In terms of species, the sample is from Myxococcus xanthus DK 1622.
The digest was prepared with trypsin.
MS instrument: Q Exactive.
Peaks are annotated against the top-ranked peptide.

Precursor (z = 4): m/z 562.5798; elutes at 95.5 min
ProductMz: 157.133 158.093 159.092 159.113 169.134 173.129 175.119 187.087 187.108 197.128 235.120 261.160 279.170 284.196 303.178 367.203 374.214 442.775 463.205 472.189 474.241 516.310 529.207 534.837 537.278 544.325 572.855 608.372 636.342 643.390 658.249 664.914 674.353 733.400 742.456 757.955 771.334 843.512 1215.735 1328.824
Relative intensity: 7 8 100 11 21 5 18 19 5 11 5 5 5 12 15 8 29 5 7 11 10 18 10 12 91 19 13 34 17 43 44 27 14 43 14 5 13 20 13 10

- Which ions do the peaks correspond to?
  175.119: y1, 303.178: y3, 374.214: y4, 537.278: y5, 636.342: y6, 733.400: y7, 367.203: y7++, 442.775: b8++, 534.837: b10++, 1215.735: b11, 608.372: b11++, 1328.824: b12, 664.914: b12++, 757.955: b13++, 158.093: y1-NH3, 157.133: a2, 169.134: int. PV-CO, 197.128: int. PV, 235.120: int. PH, 261.160: int. FI, 159.092: immonium W

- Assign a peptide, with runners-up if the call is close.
  LAPHLVRPLAFIWPVYAGAR
P(correct): 99%

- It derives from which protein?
  Glycerol-3-phosphate dehydrogenase (glpD, Q1CVY1), residues 108 to 127.

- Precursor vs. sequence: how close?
  Theory gives m/z 562.5783; the error is then +2.7 ppm.